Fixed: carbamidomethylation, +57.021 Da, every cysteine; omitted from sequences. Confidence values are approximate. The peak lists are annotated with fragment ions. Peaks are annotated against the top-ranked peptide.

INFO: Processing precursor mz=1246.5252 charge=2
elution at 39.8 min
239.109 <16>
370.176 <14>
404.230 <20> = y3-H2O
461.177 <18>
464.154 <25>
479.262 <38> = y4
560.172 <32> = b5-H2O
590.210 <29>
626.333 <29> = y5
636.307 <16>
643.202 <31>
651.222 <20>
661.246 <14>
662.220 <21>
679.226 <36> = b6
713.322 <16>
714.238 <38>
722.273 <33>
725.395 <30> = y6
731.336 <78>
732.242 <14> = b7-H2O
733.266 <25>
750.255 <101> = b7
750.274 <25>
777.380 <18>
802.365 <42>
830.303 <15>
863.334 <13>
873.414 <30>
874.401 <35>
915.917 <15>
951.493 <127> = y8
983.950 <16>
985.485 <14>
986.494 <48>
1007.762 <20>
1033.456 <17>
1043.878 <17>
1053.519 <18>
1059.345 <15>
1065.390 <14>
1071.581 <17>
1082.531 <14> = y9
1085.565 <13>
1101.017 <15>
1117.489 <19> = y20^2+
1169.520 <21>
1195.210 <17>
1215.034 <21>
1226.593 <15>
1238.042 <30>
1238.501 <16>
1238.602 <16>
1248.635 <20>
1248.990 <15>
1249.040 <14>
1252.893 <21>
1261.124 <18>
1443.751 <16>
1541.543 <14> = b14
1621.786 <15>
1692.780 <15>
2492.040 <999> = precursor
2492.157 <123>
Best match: EEM[+15.9949]GDTAPSM[+15.9949]EEAMPEVFGQFK
ID confidence: 0.75
Also possible: EEM[+15.9949]GDTAPSMEEAM[+15.9949]PEVFGQFK, probability 0.10
From protein: Pyruvate, phosphate dikinase (CCNA_01538, A0A0H3C7L8)
Observed mass: 2491.036 Da
Likely also present: AASSASSMWTANAATVLAAPDTADGR [z=2] - 731.336 [y7] | 802.365 [y8] | 986.494 [y10] | 1085.565 [y11]

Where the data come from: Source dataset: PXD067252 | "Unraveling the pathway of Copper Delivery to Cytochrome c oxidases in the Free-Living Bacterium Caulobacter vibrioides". Taxon: Caulobacter vibrioides NA1000. The sample: strain: NA1000; material: whole cells. Protease: trypsin. The peptides were measured on timsTOF Pro.